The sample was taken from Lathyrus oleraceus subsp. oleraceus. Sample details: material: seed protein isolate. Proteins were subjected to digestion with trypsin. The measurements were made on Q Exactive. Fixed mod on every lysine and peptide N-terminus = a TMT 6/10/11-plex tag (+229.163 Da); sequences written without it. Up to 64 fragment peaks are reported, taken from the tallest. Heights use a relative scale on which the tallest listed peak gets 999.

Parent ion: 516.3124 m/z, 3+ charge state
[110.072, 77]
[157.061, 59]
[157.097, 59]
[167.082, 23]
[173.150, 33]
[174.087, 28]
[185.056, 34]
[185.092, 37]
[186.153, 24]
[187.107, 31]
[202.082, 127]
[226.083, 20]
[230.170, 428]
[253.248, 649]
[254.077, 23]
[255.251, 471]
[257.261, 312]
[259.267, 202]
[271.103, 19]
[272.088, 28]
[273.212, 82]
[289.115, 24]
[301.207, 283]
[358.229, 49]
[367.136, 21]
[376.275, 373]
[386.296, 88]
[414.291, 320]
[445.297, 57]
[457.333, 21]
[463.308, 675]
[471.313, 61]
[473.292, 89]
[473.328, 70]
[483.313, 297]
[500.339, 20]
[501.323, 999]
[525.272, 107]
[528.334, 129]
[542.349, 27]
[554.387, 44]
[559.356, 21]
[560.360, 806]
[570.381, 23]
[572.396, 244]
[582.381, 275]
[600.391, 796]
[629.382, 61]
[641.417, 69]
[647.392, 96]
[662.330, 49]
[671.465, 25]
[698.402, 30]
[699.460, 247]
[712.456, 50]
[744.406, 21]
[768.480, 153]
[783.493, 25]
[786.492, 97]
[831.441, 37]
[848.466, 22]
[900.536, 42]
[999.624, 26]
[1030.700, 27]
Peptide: AISVVSNSPSK
Confidence in the match: confident
Other candidates: n/a
Modifications: only the fixed ones; Chemical formula: C62[13C]8H121N15[15N]2O21; Calculated mass: 1545.9132 Da; Matched intensity: 71%; Observed mass: 1545.915 Da; Residues whose order the peaks leave open: none
Peak labels: 376.275 is y1 +K, 463.308 is y2 +S, 560.360 is y3 +P, 647.392 is y4 +S, 848.466 is y6 +SN, 301.207 is b1 +A, 414.291 is b2 +I, 501.323 is b3 +S, 600.391 is b4 +V, 699.460 is b5 +V, 786.492 is b6 +S, 900.536 is b7 +N, 445.297 is y2-18, 542.349 is y3-18, 629.382 is y4-18, 744.406 is y5-17, 831.441 is y6-17, 483.313 is b3-18, 582.381 is b4-18, 768.480 is b6-18, 273.212 is a1, 386.296 is a2, 473.328 is a3, 572.396 is a4, 671.465 is a5, 157.097 is int. SP-28, 167.082 is int. SP-18, 174.087 is int. SN-28, 185.092 is int. SP, 187.107 is int. SV, 202.082 is int. SN, 271.103 is int. SNS-18, 289.115 is int. SNS, 230.170 is tag ion